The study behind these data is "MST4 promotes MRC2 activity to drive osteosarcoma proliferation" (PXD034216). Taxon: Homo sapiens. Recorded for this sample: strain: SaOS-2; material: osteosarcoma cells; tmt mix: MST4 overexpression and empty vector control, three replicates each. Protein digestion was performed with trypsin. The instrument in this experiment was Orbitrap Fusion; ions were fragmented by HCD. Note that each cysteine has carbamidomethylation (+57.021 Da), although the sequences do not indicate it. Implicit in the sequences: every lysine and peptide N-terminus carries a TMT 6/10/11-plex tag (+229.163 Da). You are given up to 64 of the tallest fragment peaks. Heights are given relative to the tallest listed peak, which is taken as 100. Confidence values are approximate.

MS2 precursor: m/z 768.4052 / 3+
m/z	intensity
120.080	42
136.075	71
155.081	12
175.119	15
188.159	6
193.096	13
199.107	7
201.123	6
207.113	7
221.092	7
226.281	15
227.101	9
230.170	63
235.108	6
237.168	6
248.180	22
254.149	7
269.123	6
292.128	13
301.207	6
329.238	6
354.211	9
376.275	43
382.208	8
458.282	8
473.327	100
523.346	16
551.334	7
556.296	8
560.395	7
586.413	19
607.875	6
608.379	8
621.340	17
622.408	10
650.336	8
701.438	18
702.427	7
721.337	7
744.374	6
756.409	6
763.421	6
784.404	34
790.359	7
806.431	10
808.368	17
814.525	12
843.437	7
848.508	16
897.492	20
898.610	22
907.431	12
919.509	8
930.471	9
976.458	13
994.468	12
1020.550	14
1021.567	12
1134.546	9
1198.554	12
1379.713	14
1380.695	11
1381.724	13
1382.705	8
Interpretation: M[Oxidation]QDTSVSFGYQLDLPK
P(correct): 99%
Also possible: none close
Calculated mass: 2302.1921 Da; Explained intensity: 55%; Bond coverage: 10 of 15; Protein: Mitochondrial import receptor subunit TOM40 homolog (TOMM40, O96008); Position in protein: 294-309; Taxon: Homo sapiens; Neutral mass: 2302.194 Da; Stretches of unproven order: M1-T4, F8-G9, Y10-Q11
Peak identities:
mz,ion
120.080,F immonium
136.075,Y immonium
193.096,internal GY-CO
207.113,internal SF-CO
221.092,internal GY
230.170,tag ion
235.108,internal SF
237.168,y2++
292.128,internal YQ
376.275,y1
473.327,y2
586.413,y3
701.438,y4
721.337,b4
744.374,b5-CH4SO
790.359,b5-H2O
808.368,b5
814.525,y5
843.437,b6-CH4SO
907.431,b6
930.471,b7-CH4SO
976.458,b7-H2O
994.468,b7
1198.554,b9